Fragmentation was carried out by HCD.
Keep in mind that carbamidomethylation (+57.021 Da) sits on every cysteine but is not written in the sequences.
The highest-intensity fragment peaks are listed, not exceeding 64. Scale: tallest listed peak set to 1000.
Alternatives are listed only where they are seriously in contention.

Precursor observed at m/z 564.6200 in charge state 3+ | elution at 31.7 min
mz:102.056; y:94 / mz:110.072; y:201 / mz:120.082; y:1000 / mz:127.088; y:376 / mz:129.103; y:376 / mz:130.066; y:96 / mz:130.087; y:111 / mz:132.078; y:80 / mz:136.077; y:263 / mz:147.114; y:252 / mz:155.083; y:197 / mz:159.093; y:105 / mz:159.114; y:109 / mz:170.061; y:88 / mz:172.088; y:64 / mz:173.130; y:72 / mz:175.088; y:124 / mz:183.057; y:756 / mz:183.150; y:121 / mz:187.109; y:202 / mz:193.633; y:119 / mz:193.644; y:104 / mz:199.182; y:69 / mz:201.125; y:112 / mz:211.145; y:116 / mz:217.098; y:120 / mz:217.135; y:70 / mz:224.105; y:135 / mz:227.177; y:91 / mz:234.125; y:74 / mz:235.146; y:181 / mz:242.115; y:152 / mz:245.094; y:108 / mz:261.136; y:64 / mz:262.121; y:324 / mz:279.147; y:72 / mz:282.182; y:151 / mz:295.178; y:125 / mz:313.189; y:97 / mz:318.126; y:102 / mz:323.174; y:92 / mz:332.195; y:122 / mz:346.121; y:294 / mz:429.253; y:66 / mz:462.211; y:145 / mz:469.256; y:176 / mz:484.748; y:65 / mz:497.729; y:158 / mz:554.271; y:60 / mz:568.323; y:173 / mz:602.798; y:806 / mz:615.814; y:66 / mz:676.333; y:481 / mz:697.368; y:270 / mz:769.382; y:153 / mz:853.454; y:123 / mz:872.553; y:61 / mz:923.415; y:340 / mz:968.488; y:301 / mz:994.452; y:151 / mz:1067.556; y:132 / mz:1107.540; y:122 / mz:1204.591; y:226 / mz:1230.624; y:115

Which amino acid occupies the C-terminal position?
K, that is, lysine.

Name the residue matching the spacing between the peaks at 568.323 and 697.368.
The step is 129.045; glutamate (E) has residue mass 129.043 and matches it.

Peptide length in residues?
Its length is 14 residues.

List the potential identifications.
FKWYVDGVEVHNAK
ID confidence: fairly high, 90%

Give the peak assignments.
147.114,y1
332.195,y3
469.256,y4
568.323,y5
697.368,y6
853.454,y8
968.488,y9
484.748,y9²⁺
1067.556,y10
1230.624,y11
615.814,y11²⁺
129.103,y1-H2O
130.087,y1-NH3
201.125,y2-NH3
554.271,b9-NH3²⁺
102.056,immonium E
110.072,immonium H
120.082,immonium F
136.077,immonium Y
159.093,immonium W

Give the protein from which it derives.
Immunoglobulin heavy constant gamma 3 (IGHG3, P01860), residues 205 to 218.